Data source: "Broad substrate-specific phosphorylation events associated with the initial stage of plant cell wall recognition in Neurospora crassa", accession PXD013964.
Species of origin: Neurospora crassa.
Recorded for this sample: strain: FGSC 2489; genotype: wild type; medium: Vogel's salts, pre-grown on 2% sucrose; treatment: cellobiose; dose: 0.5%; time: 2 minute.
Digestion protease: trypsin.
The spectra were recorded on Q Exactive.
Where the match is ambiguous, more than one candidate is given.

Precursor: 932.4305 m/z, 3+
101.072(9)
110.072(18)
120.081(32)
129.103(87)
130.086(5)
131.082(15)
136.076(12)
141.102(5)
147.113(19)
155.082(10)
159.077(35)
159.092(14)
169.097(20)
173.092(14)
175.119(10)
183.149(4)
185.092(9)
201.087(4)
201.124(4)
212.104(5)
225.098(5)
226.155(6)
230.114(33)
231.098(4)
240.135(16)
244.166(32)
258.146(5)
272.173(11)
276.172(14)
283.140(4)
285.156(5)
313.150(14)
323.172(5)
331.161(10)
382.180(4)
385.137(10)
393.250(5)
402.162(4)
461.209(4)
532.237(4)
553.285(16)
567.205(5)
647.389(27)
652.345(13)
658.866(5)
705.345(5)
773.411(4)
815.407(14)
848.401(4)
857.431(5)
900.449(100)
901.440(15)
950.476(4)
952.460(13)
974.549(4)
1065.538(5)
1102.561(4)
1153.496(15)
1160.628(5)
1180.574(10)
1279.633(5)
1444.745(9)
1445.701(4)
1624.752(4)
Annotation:
H immonium: 110.072
F immonium: 120.081
y1-H2O: 129.103
y1-NH3: 130.086
a2: 131.082
Y immonium: 136.076
y1: 147.113
b2: 159.077
b3-H2O: 212.104
b3: 230.114
APA internal: 240.135
b4-H2O: 313.150
b4: 331.161
y3: 393.250
TQGD internal: 402.162
y4: 553.285
y5: 652.345
y6: 815.407
y14++: 848.401
y7: 952.460
y8: 1065.538
b13-H2O: 1153.496
y9: 1180.574
y10: 1279.633
y13: 1624.752
Putative peptide: SAATQGDTEAPAATDEVDLHYVC(cam)FVK
Conf.: near certain, 99%
Could also be: none found
Modifications: carbamidomethylation on C23
Mass error: -2.1 ppm
Explained intensity: 50%
Bonds covered: 14 of 25
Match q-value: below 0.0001
Protein match: Ubiquitin carboxyl-terminal hydrolase (NCU06372, V5IMH7)
Residues: 167-192
Neutral mass: 2794.270 Da
Residues the ladder does not order: S1-A2, Q5-A12, T14-E16, F24-V25